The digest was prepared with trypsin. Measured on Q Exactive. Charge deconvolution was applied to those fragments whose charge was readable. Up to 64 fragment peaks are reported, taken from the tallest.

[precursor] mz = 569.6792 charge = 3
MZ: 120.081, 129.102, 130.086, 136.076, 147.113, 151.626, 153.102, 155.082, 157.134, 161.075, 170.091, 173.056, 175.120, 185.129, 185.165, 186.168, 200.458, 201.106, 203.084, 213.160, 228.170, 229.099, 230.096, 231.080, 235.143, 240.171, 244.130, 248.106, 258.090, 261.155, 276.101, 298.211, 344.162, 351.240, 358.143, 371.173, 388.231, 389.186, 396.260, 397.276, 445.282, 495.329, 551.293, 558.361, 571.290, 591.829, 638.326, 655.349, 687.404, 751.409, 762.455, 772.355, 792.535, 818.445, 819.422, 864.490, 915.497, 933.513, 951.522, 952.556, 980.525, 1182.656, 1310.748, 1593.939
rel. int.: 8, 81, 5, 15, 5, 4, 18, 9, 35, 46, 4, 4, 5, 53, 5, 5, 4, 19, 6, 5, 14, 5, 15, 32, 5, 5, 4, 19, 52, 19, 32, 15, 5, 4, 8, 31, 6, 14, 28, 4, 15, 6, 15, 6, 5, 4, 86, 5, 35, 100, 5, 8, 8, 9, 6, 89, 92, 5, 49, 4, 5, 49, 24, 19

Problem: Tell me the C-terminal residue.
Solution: K, lysine.

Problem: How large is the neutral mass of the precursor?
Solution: By the relation M = (m/z − 1.00728) × 3, M is 1706.016 Da.

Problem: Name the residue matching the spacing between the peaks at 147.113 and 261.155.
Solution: For a gap of 114.042, the match is asparagine (N), with residue mass 114.043.

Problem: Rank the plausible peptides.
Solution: IAIVKPGIPMEIALNK - almost certain

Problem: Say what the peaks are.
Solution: 147.113 (y(1)), 261.155 (y(2)), 558.361 (y(5)), 687.404 (y(6)), 818.445 (y(7)), 915.497 (y(8)), 1182.656 (y(11)), 591.829 (y(11)^2+), 1310.748 (y(12)), 1593.939 (y(15)), 185.129 (b(2)), 298.211 (b(3)), 792.535 (b(8)), 129.102 (y(1)-H2O), 130.086 (y(1)-NH3), 244.130 (y(2)-NH3), 157.134 (a(2)), 358.143 (int. PME), 396.260 (int. KPGI), 655.349 (int. PMEIAL)

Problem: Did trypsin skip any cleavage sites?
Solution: Count: 0.